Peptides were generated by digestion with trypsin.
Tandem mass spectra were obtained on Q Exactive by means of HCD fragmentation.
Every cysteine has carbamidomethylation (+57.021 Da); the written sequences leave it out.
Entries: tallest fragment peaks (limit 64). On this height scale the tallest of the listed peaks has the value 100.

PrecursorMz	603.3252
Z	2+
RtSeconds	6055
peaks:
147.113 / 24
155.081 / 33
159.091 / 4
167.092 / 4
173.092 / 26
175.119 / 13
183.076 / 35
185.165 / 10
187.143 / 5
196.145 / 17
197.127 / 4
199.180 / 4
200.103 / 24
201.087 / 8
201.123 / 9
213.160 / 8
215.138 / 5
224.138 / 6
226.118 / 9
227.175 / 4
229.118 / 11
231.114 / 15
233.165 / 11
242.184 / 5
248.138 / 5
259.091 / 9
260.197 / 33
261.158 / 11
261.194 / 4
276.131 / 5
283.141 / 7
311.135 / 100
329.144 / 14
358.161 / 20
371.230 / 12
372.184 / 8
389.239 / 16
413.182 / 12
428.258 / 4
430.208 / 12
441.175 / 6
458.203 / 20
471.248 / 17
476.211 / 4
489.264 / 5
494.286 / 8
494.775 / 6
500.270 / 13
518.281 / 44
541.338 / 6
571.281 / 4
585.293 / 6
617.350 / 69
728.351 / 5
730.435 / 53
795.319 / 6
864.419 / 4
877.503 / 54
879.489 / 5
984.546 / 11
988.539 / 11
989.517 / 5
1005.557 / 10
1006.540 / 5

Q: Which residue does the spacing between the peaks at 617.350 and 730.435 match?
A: The step is 113.085; leucine or isoleucine (L/I) has residue mass 113.084 and matches it.

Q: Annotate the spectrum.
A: 147.11 (y1), 260.20 (y2), 389.24 (y3), 518.28 (y4), 617.35 (y5), 730.44 (y6), 877.50 (y7), 1005.56 (y8), 201.09 (b2), 329.14 (b3), 476.21 (b4), 242.18 (y2-18), 371.23 (y3-18), 500.27 (y4-18), 988.54 (y8-17), 494.78 (y8-17^2), 183.08 (b2-18), 311.14 (b3-18), 458.20 (b4-18), 571.28 (b5-18), 173.09 (a2), 185.17 (int. LV-28), 200.10 (int. AQ), 201.12 (int. VE-28), 213.16 (int. LV), 229.12 (int. VE), 233.17 (int. FL-28), 259.09 (int. EE), 261.16 (int. FL), 358.16 (int. VEE), 471.25 (int. LVEE)

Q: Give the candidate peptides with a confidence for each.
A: EAQFLVEELK, 99%

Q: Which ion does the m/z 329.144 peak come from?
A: Peak at m/z 329.144, assigned b3: the first 3 residues (EAQ), charge 1+.

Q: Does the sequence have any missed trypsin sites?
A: Count: 0.

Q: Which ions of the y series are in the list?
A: y1, y2, y3, y4, y5, y6, y7 and y8.

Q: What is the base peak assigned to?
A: The signal at m/z 311.135 corresponds to b3-18, namely the first 3 residues (EAQ), charge 1+ after loss of water.